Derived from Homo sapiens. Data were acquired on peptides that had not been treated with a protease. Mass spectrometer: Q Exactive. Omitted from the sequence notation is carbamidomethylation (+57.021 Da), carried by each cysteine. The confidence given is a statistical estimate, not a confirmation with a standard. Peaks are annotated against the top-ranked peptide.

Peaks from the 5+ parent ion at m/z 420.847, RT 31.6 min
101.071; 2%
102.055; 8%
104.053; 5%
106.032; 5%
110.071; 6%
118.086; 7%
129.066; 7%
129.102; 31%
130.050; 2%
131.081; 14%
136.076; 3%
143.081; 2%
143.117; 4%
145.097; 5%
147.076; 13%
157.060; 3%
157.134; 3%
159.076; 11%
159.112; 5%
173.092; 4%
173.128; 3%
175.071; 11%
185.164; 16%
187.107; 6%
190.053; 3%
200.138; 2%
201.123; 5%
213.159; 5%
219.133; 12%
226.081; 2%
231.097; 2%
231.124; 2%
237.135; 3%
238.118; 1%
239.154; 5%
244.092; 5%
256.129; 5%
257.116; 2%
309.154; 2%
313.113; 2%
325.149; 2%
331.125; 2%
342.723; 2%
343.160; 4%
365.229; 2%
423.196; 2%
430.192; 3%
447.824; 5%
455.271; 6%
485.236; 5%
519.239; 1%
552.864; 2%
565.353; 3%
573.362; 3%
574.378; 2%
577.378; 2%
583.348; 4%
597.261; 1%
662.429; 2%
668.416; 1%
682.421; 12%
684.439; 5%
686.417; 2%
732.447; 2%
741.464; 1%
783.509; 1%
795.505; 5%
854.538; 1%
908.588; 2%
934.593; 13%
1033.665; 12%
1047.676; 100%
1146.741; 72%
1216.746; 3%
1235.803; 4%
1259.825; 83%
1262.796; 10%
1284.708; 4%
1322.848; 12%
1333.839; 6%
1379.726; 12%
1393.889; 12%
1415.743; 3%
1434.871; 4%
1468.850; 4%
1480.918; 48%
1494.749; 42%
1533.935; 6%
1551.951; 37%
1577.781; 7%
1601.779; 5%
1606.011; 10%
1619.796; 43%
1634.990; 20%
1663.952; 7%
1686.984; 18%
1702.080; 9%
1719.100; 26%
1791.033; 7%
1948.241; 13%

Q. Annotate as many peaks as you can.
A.
m/z 118.09: y(1)+ +V
m/z 219.13: y(2)+ +T
m/z 583.35: y(5)+ +KHV
m/z 682.42: y(6)+ +V
m/z 795.51: y(7)+ +I
m/z 908.59: y(8)+ +I
m/z 1235.80: y(11)+ +AKK
m/z 1322.85: y(12)+ +S
m/z 1393.89: y(13)+ +A
m/z 1480.92: y(14)+ +S
m/z 1551.95: y(15)+ +A
m/z 187.11: b(2)+ +VS
m/z 201.12: y(2)-H2O+
m/z 574.38: y(10)-NH3++
m/z 732.45: y(14)-NH3++
m/z 1533.94: y(15)-H2O+
m/z 1634.99: y(16)-H2O+
m/z 256.13: b(3)-H2O+
m/z 343.16: b(4)-H2O+
m/z 430.19: b(5)-H2O+
m/z 159.11: a(2)+
m/z 365.23: VKH internal
m/z 110.07: imm H

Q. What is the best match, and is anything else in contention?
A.
1. VSSSSTASASAKKIIVKHVTV 0.99

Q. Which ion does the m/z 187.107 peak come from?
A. That's b(2)+ at m/z 187.107, in other words the first 2 residues (VS), charge 1+.

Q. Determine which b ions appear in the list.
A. b2.

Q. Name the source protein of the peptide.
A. Hydroxyacyl-coenzyme A dehydrogenase, mitochondrial (HADH, Q16836), residues 12 to 32.